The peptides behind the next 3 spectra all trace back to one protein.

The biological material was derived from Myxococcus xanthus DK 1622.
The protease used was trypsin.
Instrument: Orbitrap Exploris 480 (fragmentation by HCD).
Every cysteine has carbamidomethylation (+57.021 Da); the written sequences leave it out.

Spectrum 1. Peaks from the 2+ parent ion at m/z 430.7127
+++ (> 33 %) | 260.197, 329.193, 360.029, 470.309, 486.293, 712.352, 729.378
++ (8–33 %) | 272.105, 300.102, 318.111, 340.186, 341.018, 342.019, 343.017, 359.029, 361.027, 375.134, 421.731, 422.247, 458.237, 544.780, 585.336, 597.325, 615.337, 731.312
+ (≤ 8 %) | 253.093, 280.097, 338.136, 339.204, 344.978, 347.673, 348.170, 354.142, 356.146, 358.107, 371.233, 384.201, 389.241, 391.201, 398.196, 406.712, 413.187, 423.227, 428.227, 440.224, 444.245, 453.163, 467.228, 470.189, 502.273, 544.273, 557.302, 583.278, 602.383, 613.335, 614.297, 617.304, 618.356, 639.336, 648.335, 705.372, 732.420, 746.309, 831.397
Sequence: MNEPEIK (very high, 99%)
What each peak is:
ion	m/z
y2	260.197
EPE-H2O internal	338.136
PEI internal	340.186
EPE internal	356.146
b3-NH3	358.107
y3-H2O	371.233
b3	375.134
y3	389.241
NEPE internal	470.189
y4	486.293
y5-H2O	597.325
y5	615.337
y6-NH3	712.352
y6	729.378

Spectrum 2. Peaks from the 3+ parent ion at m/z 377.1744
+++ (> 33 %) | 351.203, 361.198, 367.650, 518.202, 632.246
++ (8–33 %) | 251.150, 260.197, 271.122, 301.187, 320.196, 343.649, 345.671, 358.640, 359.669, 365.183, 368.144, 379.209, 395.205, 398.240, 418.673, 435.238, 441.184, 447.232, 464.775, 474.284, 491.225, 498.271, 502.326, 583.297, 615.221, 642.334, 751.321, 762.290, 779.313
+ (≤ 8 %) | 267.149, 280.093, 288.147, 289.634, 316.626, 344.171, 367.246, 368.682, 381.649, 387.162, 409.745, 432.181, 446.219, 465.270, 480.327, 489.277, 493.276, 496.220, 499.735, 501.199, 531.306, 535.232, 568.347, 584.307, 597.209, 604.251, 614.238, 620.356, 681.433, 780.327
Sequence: MRDDNFFGK (very high, 99%)
What each peak is:
ion	m/z
b2-NH3	271.122
b2	288.147
b5++	316.626
y3	351.203
b6-NH3++	381.649
RDD internal	387.162
y8-NH3++	491.225
y4	498.271
y8++	499.735
b4	518.202
a5	604.251
b5-H2O	614.238
b5-NH3	615.221
b5	632.246
a6	751.321
b6-NH3	762.290
b6	779.313

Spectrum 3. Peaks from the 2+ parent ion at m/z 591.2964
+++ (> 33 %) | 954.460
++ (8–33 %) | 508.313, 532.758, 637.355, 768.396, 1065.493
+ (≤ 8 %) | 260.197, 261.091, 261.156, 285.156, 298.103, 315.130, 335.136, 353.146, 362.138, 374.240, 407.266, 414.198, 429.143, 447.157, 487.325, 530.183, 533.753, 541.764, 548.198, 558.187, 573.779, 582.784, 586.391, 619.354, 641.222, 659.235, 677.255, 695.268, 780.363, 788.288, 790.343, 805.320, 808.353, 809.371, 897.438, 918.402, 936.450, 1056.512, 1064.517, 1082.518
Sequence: VQGEMETFLK (very high, 99%)
What each peak is:
ion	m/z
y2	260.197
EM internal	261.091
b3	285.156
QGE internal	315.130
MET internal	362.138
y3	407.266
b4	414.198
GEME internal	447.157
y4	508.313
y9-H2O++	532.758
y9++	541.764
precursor-NH3++	582.784
y5	637.355
y6	768.396
y7	897.438
y8-H2O	936.450
y8	954.460
y9-H2O	1064.517
y9-NH3	1065.493
y9	1082.518

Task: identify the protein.
Uncharacterized protein (MXAN_2455, Q1D9J7).

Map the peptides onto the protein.
MNEPEIK (39-45), VQGEMETFLK (63-72), MRDDNFFGK (102-110).

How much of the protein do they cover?
Sequence coverage: 26/125 residues, 21%.